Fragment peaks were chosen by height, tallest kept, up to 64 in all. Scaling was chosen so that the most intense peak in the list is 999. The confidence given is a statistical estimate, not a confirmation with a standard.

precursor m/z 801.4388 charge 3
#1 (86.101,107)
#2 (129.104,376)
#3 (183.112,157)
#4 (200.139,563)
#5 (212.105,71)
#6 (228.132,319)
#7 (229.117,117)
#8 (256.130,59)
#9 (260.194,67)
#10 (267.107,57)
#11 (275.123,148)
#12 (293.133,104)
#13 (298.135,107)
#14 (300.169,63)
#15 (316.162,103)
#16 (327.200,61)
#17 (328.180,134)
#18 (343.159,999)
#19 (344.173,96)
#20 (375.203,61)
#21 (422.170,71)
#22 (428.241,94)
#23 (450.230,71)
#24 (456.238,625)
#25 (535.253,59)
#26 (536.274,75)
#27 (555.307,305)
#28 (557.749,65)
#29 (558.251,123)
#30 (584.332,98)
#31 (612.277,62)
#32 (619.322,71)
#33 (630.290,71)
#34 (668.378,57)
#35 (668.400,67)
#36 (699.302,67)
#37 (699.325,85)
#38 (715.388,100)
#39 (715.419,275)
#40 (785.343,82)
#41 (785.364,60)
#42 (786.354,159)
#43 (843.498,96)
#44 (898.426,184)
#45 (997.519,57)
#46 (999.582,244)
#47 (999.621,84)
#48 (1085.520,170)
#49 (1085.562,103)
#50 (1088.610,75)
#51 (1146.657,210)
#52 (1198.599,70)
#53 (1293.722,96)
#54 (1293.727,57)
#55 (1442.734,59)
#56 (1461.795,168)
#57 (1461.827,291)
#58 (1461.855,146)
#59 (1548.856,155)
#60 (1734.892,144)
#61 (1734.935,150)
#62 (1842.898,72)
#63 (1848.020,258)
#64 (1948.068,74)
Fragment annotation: 129.104 (a1), 200.139 (a2), 228.132 (b2), 229.117 (DL internal), 260.194 (y2), 300.169 (LW internal), 316.162 (PAF internal), 343.159 (b3), 456.238 (b4), 555.307 (b5), 619.322 (PAFFGV internal), 668.400 (b6), 715.419 (y6), 843.498 (y7), 999.621 (y9), 1146.657 (y10), 1293.727 (y11), 1442.734 (b13-H2O), 1461.827 (y13), 1548.856 (y14), 1734.935 (y15), 1848.020 (y16)
Proposed peptide: (cam)-VADLVLWSPAFFGVKPNMIIK
Estimated probability: 70%
Alternative assignments: none found
Observed mass: 2401.295 Da

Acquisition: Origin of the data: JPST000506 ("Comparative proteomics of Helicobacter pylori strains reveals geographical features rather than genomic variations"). Experimental condition: organism: Helicobacter pylori. Digestion was done with trypsin.